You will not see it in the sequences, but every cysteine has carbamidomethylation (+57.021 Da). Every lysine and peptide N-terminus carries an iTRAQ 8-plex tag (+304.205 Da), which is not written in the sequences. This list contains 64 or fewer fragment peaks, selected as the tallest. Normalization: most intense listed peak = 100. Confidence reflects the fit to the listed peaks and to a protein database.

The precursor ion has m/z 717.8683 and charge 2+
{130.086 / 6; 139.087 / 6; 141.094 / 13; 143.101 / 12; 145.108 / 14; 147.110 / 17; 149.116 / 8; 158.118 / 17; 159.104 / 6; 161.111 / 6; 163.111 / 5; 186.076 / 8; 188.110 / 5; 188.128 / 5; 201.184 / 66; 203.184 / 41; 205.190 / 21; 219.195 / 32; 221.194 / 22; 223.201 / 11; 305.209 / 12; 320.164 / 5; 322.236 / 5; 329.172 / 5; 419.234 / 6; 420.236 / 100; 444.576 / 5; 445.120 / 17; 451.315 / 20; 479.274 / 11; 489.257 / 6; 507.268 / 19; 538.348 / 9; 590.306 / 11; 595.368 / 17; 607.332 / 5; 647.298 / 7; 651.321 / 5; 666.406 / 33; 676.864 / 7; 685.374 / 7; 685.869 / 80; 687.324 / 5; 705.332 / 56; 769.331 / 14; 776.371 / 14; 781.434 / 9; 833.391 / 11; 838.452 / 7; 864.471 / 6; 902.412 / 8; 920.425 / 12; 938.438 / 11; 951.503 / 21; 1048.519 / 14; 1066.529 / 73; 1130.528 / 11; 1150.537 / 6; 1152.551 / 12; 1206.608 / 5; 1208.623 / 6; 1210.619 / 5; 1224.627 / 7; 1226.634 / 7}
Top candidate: DSM[Oxidation]DAGSK, confident, 99%
Formula: C44[13C]14H99N15[15N]2O22S
Matched intensity: 45%
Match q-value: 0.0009
Precursor neutral mass: 1433.722 Da
Residues the ladder does not order: none
Marked peaks: [(305.209, "cleaved tag"), (420.236, "b1"), (451.315, "y1"), (479.274, "a2"), (489.257, "b2-H2O"), (507.268, "b2"), (538.348, "y2"), (590.306, "b3-CH4SO"), (595.368, "y3"), (666.406, "y4"), (685.869, "precursor-CH4SO++"), (705.332, "b4-CH4SO"), (769.331, "b4"), (776.371, "b5-CH4SO"), (781.434, "y5"), (833.391, "b6-CH4SO"), (864.471, "y6-CH4SO"), (920.425, "b7-CH4SO"), (951.503, "y7-CH4SO")]

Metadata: This one is from Rattus rattus. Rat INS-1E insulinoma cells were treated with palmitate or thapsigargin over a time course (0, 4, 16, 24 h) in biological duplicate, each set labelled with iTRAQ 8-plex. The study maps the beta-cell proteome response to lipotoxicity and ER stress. Conditions of this sample: material: INS-1E insulinoma cells; strain: INS-1E. The protease here was trypsin. Run on LTQ Orbitrap Velos, fragmented with HCD.